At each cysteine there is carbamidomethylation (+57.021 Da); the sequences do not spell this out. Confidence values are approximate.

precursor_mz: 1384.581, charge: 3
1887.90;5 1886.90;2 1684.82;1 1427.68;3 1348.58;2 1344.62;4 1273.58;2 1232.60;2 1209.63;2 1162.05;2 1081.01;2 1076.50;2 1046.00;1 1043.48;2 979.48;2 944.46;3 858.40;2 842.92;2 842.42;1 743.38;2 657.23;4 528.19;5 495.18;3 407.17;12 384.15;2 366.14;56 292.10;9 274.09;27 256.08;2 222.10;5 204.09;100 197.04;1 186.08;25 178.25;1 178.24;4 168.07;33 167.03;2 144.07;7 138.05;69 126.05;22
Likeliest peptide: not identified

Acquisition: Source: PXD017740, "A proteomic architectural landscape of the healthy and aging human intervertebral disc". Derived from Homo sapiens. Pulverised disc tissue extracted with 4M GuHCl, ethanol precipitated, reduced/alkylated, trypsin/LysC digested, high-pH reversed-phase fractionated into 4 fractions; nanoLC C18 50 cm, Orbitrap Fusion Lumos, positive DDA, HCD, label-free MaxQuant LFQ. The sample: material: intervertebral disc; extract: 4M guanidine hydrochloride extract, tryptic peptides; fraction: high pH reversed-phase fraction 2. Protease for the digest: trypsin. Measured on Orbitrap Fusion Lumos (HCD).